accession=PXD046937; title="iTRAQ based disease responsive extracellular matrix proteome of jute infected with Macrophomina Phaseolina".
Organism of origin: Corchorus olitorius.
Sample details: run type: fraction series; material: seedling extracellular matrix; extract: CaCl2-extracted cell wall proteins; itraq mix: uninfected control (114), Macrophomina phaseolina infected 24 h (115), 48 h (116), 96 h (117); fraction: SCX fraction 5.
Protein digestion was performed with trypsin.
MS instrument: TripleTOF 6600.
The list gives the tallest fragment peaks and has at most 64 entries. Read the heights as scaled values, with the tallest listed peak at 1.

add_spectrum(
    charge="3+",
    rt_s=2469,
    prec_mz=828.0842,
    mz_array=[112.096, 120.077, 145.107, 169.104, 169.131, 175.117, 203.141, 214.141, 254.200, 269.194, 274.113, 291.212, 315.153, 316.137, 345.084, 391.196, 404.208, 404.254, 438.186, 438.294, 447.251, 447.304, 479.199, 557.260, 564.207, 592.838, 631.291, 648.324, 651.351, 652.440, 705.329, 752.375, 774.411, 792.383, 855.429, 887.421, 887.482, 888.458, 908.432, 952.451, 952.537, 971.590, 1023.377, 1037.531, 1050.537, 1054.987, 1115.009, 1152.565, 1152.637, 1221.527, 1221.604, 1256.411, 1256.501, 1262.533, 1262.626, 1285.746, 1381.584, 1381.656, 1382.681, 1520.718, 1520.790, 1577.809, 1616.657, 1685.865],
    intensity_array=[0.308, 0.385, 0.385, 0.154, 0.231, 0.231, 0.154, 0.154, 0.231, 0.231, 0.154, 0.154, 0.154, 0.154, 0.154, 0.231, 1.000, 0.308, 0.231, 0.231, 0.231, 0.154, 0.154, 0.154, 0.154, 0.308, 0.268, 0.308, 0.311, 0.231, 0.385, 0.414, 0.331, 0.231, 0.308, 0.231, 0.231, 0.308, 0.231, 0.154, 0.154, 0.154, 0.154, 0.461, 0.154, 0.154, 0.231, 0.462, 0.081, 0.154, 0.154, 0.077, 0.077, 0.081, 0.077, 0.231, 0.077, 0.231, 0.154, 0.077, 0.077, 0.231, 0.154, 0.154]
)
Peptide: [+144.1021]-MQPFGSLPVTQDGDLTLFESR (near certain, 99%)
Modified residues: an iTRAQ 4-plex tag on the N-terminus; Chemical formula: C107[13C]3H172N27[15N]O35S; Precursor mass error: -1.0 ppm; Cleavages seen: 12 of 20; Protein: glutathione transferase (COLO4_38389, A0A1R3FVG0); Location: 47-67; Protein's organism: Corchorus olitorius; Precursor neutral mass: 2481.231 Da; Order not fixed by the main ion series: M1-Q2, P3-F4, P8-V9, T10-Q11, G13-L15, L17-F18, E19-S20
Ion assignments:
175.117: y1 +R
391.196: y3 +ES
651.351: y5 +LF
752.375: y6 +T
1037.531: y9 +GDL
1152.565: y10 +D
1381.656: y12 +TQ
1577.809: y14 +PV
404.208: b2 +[+144.1021]-MQ
648.324: b4 +PF
705.329: b5 +G
792.383: b6 +S
1262.626: y11-18
631.291: b4-17
887.482: b7-18
888.458: b7-17
145.107: intact tag
1382.681: y12 isotope